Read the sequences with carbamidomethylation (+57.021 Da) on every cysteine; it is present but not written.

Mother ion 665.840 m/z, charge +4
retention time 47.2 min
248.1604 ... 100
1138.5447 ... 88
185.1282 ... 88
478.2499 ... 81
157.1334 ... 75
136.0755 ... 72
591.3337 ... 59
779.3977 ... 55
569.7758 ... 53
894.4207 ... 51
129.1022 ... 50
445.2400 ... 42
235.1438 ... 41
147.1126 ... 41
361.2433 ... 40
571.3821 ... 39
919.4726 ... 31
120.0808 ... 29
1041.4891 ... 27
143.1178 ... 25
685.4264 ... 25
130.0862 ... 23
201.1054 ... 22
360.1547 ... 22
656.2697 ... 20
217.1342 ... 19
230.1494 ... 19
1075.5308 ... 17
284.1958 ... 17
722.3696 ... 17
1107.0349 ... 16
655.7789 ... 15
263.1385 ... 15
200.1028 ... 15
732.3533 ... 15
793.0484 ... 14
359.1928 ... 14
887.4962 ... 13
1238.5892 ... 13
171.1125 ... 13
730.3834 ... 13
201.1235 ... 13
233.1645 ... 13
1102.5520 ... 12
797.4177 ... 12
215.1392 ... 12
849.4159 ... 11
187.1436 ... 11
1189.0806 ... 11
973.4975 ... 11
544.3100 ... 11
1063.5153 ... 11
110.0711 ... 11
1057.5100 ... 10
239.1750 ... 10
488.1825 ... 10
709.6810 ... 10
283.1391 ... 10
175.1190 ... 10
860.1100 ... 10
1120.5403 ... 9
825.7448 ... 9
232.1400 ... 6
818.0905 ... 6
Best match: VTSVKDAKIAVYSCPFDGMITETK - 0.90
Formula: C117H190N28O38S2 | Monoisotopic mass: 2659.3237 Da | Share of listed intensity explained: 67% | From protein: T-complex protein 1 subunit theta (CCT8, P50990) | Observed mass: 2659.331 Da | Residues the ladder does not order: V1-T2, S3-C14, T21-E22
Explained peaks:
248.1604  y2
1138.5447  y10
185.1282  int IA
478.2499  y4
157.1334  int IA-CO
136.0755  Y immonium
591.3337  y5
779.3977  y7
569.7758  y10^2
894.4207  y8
129.1022  y1-H2O
235.1438  int VY-CO
147.1126  y1
120.0808  F immonium
1041.4891  y9
143.1178  int AV-CO
130.0862  y1-NH3
360.1547  int PFD
230.1494  y2-H2O
284.1958  int IAV
722.3696  y6
263.1385  int VY
359.1928  y3-H2O
171.1125  int AV
201.1235  b2
215.1392  int IT
187.1436  int IT-CO
1120.5403  y10-H2O

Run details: The sample was sourced from Homo sapiens. Peptides were fragmented with HCD.